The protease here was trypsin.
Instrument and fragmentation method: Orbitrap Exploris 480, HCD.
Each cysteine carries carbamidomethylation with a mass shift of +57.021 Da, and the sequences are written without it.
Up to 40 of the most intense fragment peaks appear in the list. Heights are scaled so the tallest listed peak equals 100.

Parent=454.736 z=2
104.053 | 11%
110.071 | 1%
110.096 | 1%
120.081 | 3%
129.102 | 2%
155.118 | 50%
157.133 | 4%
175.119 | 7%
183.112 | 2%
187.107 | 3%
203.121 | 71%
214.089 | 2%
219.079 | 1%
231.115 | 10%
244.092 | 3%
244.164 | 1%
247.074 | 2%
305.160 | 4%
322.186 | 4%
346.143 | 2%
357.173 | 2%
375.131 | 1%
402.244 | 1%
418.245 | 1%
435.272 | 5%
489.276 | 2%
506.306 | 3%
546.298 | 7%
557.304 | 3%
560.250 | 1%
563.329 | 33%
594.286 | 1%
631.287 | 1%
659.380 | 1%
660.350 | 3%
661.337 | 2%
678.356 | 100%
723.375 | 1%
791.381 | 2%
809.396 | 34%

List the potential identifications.
- VMDGALFR (0.99)

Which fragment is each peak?
104.053 → M immonium
120.081 → F immonium
175.119 → y(1)
203.121 → a(2)
219.079 → internal MD-CO
231.115 → b(2)
244.092 → internal DGA
247.074 → internal MD
305.160 → y(2)-NH3
322.186 → y(2)
346.143 → b(3)
375.131 → internal MDGA
418.245 → y(3)-NH3
435.272 → y(3)
489.276 → y(4)-NH3
506.306 → y(4)
546.298 → y(5)-NH3
563.329 → y(5)
660.350 → y(6)-H2O
678.356 → y(6)
791.381 → y(7)-H2O
809.396 → y(7)

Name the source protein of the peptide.
Universal stress related protein (RL1868, Q1MI48, Rhizobium johnstonii), residues 127 to 134; the same sequence is also encoded elsewhere (other genes: 1).

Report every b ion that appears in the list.
b2 and b3.

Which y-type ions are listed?
y1, y2, y3, y4, y5, y6 and y7.